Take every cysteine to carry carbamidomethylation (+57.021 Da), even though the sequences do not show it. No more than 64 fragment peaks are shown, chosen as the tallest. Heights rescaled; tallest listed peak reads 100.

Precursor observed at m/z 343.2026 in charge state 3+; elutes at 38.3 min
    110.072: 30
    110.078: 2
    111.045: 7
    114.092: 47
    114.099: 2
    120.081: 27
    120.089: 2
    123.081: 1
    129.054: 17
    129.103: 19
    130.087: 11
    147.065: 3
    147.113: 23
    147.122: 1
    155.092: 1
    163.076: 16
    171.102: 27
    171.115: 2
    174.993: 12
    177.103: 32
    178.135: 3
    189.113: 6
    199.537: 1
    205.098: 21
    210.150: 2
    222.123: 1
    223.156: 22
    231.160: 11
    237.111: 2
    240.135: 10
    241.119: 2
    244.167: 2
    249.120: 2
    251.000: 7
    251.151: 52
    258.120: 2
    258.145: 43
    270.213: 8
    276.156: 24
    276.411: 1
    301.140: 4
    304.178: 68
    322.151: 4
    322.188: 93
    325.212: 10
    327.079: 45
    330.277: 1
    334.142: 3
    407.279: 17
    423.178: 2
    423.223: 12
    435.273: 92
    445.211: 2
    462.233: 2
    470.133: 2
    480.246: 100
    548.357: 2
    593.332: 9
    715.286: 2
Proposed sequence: HIALLGFEK
Assignment confidence: 0.99
Intensity explained: 72%; Cleavages seen: 7 of 8; Neutral mass: 1026.586 Da
Ion assignments: 110.072 immonium H, 120.081 immonium F, 129.103 y1-H2O, 130.087 y1-NH3, 147.113 y1, 171.115 int(LG), 177.103 int(GF-CO), 205.098 int(GF), 223.156 a2, 251.151 b2, 258.145 y2-H2O, 276.156 y2, 304.178 b3-H2O, 322.188 b3, 334.142 int(GFE), 407.279 a4, 423.223 y3, 435.273 b4, 462.233 y4-H2O, 480.246 y4, 548.357 b5, 593.332 y5

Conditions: Origin (species): Homo sapiens. The peptides result from digestion with trypsin. Fragmentation technique: HCD.